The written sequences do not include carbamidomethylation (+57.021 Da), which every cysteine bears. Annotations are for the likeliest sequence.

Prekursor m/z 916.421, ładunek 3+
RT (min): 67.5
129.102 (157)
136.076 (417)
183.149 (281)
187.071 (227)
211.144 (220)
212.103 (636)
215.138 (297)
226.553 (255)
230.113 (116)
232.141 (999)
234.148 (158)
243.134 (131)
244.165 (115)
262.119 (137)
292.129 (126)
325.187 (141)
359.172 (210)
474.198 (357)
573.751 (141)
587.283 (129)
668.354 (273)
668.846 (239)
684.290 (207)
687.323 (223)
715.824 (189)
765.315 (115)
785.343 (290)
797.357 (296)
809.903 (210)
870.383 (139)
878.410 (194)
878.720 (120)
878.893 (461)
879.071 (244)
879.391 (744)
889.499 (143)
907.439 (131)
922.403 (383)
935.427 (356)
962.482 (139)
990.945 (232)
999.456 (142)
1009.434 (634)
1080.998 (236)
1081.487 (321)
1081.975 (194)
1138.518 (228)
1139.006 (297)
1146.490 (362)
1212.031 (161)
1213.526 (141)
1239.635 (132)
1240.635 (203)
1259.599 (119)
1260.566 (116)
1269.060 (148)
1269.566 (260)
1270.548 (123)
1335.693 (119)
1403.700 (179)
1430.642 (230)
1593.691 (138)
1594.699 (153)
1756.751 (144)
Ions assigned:
232.141 → y2+
684.290 → y6+
785.343 → y7+
922.403 → y8+
1009.434 → y9+
1146.490 → y10+
573.751 → y10++
1430.642 → y13+
715.824 → y13++
1593.691 → y14+
797.357 → y14++
1756.751 → y15+
878.893 → y15++
935.427 → y16++
999.456 → y17++
1080.998 → y18++
1138.518 → y19++
1212.031 → y20++
1269.060 → y21++
878.720 → y22+++
211.144 → b2+
325.187 → b3+
587.283 → b5+
878.410 → b7+
870.383 → y15-NH3++
990.945 → y17-NH3++
183.149 → a2+
212.103 → PN internal
262.119 → NF internal
292.129 → YQ internal
359.172 → PNF internal
474.198 → PNFD internal
136.076 → immonium Y
879.391 → y15++ M+1
1269.566 → y21++ M+1
1594.699 → y14+ M+1
Proposed sequence: LPNFDYQIYYGNLHSHTSYSDGR (99%)
Mods: none; Chemical formula: C124H171N33O39; Calculated monoisotopic mass: 2746.2412 Da; Backbone bonds with an ion: 16 of 22; From protein: Polymerase/histidinol phosphatase N-terminal domain-containing protein (Ferpe_0423, H9UAM0); Residues: 27-49; Organism: Fervidobacterium pennivorans; Termini: one end was not made by the enzyme; Residues whose order the peaks leave open: G11-L13, S18-D21, G22-R23

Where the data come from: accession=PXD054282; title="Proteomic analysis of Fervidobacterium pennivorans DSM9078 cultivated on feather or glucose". The biological material was derived from Fervidobacterium pennivorans DSM 9078. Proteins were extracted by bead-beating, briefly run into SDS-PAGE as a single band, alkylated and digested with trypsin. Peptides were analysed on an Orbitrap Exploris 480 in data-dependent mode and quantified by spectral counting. The protein sample was treated with trypsin for digestion. What were the spectra measured on? Orbitrap Exploris 480.